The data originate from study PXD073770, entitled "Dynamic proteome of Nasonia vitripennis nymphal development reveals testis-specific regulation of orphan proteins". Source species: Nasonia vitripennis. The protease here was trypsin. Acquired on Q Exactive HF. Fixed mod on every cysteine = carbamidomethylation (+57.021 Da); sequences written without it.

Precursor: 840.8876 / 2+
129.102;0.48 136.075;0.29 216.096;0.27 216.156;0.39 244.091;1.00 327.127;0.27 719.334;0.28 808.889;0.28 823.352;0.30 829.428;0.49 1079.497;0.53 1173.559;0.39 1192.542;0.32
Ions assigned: {"y7": 829.428, "y10": 1173.559, "y12^2+": 719.334, "b2": 244.091, "b3-H2O": 327.127, "a2": 216.096, "prec-CH4SO^2+": 808.889, "immonium Y": 136.075}
First choice: NETYDTQGISHM[Oxidation]LR
Match confidence: 60%